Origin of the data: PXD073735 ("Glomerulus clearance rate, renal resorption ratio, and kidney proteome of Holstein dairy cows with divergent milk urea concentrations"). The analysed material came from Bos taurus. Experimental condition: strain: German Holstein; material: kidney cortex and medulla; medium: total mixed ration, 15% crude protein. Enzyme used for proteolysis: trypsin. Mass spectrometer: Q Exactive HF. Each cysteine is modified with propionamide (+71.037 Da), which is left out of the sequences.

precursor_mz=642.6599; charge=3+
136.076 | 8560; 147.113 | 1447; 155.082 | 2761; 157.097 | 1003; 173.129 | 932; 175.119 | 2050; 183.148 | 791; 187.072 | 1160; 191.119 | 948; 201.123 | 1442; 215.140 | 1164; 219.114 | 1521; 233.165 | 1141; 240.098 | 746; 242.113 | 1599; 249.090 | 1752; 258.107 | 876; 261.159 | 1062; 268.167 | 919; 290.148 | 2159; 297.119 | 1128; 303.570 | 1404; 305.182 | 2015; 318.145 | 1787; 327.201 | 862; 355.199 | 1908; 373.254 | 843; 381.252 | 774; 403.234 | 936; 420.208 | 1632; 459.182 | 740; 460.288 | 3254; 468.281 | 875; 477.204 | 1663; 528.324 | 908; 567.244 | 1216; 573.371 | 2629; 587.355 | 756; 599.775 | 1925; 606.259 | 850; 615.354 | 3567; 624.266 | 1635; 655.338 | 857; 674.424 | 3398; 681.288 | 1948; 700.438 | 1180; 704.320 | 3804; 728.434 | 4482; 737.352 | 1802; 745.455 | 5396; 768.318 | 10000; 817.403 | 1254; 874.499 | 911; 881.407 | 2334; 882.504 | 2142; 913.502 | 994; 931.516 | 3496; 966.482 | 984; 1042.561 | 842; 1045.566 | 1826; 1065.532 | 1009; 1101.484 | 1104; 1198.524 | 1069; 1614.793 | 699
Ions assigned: 147.113 [y1]; 305.182 [y3]; 420.208 [y4]; 567.244 [y5]; 681.288 [y6]; 768.318 [y7]; 881.407 [y8]; 1101.484 [y10]; 1198.524 [y11]; 599.775 [y11^2]; 242.113 [b3]; 355.199 [b4]; 468.281 [b5]; 615.354 [b6]; 728.434 [b7]; 882.504 [b9]; 1045.566 [b10]; 704.320 [y7-CH4SO]; 817.403 [y8-CH4SO]; 157.097 [a2]; 327.201 [a4]; 587.355 [a6]; 700.438 [a7]; 155.082 [internal PG]; 173.129 [internal IS-CO]; 201.123 [internal IS]; 233.165 [internal IF-CO]; 261.159 [internal IF]; 268.167 [internal PGI]; 318.145 [internal PGY]; 381.252 [internal PGII]; 136.076 [Y immonium]
Best match: SPGIIFIPGYISNM[Oxidation]N[Deamidated]GTK
Estimated confidence: near certain, 99%
Also possible: nothing close
Modifications: oxidation on M14 and deamidation on N15
Intensity explained: 58%
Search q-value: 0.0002
Protein: Palmitoyl-protein thioesterase ABHD10, mitochondrial (ABHD10, Q5E9H9)
Position in protein: 75-92